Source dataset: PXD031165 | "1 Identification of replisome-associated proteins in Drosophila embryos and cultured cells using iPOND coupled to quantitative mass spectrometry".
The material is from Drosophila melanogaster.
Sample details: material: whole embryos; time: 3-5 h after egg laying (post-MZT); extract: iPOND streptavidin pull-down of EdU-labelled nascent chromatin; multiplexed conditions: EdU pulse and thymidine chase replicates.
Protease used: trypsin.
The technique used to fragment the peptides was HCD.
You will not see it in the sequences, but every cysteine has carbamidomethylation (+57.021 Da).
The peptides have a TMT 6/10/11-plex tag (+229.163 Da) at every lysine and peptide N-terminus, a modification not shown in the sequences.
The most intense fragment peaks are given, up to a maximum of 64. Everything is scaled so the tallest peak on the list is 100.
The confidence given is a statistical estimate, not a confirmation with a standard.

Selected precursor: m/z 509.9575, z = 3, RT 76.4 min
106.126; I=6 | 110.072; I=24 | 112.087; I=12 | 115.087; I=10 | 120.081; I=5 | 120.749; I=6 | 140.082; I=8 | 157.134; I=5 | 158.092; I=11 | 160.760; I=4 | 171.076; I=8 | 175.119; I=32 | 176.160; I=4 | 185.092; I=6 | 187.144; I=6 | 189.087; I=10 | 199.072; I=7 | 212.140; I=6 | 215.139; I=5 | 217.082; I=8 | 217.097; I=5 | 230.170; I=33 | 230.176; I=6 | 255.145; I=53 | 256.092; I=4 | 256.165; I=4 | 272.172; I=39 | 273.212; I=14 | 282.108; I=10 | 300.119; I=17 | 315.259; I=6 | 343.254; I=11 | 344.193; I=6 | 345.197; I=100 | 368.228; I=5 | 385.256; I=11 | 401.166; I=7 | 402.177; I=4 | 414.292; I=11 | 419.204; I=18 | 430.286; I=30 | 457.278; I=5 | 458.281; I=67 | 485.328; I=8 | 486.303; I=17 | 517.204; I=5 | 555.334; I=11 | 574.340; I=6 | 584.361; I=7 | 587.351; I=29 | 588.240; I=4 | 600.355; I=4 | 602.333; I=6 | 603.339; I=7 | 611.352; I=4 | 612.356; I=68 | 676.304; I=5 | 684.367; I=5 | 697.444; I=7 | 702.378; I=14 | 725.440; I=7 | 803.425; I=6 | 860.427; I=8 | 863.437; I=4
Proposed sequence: DIPGLTDTTIPR
Est. probability: 0.99
PTMs: only the fixed ones; Chemical formula: C64[13C]4H115N16[15N]O22; Mass error: -0.0 ppm; Cleavages seen: 11 of 11; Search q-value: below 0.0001
Interpreted peaks: 175.119 is y1 +R; 272.172 is y2 +P; 385.256 is y3 +I; 486.303 is y4 +T; 587.351 is y5 +T; 702.378 is y6 +D; 803.425 is y7 +T; 345.197 is b1 +D; 458.281 is b2 +I; 555.334 is b3 +P; 612.356 is b4 +G; 725.440 is b5 +L; 158.092 is y1-NH3; 255.145 is y2-NH3; 368.228 is y3-NH3; 684.367 is y6-H2O; 430.286 is a2; 584.361 is a4; 697.444 is a5; 187.144 is internal-LT-CO; 189.087 is internal-TD-CO; 199.072 is internal-TD-H2O; 215.139 is internal-LT; 217.082 is internal-TD; 112.087 is immonium R-NH3; 230.170 is whole tag